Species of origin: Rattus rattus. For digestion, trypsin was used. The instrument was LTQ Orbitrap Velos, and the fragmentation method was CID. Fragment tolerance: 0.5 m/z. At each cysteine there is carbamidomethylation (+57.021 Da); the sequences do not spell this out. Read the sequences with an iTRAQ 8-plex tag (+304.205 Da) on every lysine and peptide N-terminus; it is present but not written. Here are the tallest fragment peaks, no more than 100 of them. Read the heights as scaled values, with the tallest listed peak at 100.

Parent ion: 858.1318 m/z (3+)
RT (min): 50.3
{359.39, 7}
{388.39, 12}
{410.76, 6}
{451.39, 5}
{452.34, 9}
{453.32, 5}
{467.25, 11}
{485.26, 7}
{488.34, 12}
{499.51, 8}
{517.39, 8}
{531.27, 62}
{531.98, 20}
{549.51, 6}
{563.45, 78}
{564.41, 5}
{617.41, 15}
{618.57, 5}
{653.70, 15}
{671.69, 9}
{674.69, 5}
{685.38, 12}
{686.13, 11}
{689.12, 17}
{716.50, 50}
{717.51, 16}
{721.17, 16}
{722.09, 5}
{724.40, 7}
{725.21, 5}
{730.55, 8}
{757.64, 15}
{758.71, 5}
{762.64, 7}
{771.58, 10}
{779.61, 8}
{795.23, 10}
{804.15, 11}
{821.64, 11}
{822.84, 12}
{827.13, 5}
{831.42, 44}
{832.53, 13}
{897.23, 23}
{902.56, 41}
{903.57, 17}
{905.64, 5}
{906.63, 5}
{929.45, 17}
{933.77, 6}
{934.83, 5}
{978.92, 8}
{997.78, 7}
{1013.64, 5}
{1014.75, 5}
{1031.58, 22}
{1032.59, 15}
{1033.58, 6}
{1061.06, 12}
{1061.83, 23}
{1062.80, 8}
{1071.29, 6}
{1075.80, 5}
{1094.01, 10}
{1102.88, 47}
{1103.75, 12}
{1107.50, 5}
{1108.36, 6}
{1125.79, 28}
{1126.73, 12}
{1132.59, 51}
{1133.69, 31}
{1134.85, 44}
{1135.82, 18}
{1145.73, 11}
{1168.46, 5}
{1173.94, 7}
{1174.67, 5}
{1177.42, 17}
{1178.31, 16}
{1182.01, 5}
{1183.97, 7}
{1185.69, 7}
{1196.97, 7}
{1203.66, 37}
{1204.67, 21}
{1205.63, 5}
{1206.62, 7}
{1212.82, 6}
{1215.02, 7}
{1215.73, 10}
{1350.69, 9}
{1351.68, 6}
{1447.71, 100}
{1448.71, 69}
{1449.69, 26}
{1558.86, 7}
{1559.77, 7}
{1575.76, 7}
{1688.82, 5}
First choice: M[+15.9949]KLQPFATEADVEEALR
Confidence: near certain, 99%
Precursor error: -3.6 ppm | Backbone bonds with an ion: 14 of 16 | Neutral mass: 2571.374 Da
Fragment matches:
359.39: y3
452.34: b1
488.34: y4
499.51: b3²⁺
563.45: b4²⁺
617.41: y5
618.57: y5 isotope
685.38: b6²⁺
716.50: y6
717.51: y6 isotope
721.17: b7²⁺
724.40: y13²⁺
762.64: b8-H2O²⁺
771.58: b8²⁺
779.61: y14-H2O²⁺
827.13: b9-H2O²⁺
831.42: y7
832.53: y7 isotope
902.56: y8
903.57: y8 isotope
929.45: b11²⁺
978.92: b12²⁺
997.78: b3
1031.58: y9
1032.59: y9 isotope
1061.06: y16²⁺
1125.79: b4
1126.73: b4 isotope
1132.59: y10
1133.69: y10 isotope
1185.69: y11-H2O
1203.66: y11
1204.67: y11 isotope
1350.69: y12
1351.68: y12 isotope
1447.71: y13
1448.71: y13 isotope
1575.76: y14
1688.82: y15